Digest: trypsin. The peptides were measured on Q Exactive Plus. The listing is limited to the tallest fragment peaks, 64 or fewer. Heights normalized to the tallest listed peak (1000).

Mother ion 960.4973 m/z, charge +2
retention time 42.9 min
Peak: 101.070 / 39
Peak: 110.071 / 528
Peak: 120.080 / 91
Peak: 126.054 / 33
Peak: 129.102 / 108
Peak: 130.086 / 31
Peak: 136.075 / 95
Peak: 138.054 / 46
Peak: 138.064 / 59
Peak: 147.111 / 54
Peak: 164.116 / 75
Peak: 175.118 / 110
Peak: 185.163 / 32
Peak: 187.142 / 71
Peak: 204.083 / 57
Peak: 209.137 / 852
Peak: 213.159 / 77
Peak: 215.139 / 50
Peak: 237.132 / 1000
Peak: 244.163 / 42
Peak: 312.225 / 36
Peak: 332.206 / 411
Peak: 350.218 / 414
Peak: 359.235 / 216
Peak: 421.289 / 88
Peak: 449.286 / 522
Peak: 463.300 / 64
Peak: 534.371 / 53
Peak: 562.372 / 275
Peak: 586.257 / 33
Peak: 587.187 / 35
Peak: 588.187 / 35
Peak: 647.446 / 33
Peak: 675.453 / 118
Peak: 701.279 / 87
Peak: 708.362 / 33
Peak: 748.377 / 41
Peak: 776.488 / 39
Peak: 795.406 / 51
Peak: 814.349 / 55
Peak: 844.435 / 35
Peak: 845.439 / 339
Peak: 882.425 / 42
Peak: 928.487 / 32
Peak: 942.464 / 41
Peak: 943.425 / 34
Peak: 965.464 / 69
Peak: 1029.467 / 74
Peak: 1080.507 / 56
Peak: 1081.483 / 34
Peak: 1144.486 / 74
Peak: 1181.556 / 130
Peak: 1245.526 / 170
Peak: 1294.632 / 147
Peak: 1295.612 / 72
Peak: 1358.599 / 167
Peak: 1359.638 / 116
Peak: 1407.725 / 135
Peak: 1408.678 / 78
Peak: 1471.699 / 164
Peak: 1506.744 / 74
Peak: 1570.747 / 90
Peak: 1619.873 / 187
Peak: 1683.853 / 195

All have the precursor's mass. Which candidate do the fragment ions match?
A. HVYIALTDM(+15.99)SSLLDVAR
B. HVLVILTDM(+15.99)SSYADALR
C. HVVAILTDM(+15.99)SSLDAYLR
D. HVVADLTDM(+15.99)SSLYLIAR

B
b and y ions matched: 4 for A, 18 for B, 3 for C and 4 for D.

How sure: 0.99
Ions assigned: 175.118 -> y_1 | 359.235 -> y_3 | 708.362 -> y_6 | 795.406 -> y_7 | 882.425 -> y_8 | 1029.467 -> y_9 | 1144.486 -> y_10 | 1245.526 -> y_11 | 1358.599 -> y_12 | 1471.699 -> y_13 | 1570.747 -> y_14 | 1683.853 -> y_15 | 237.132 -> b_2 | 350.218 -> b_3 | 449.286 -> b_4 | 562.372 -> b_5 | 675.453 -> b_6 | 776.488 -> b_7 | 965.464 -> y_9-CH4SO | 332.206 -> b_3-H2O | 209.137 -> a_2 | 421.289 -> a_4 | 534.371 -> a_5 | 928.487 -> precursor-CH4SO^2 | 185.163 -> VL-CO internal | 187.142 -> LT-CO internal | 213.159 -> VL internal | 215.139 -> LT internal | 312.225 -> VLV internal | 110.071 -> immonium H | 136.075 -> immonium Y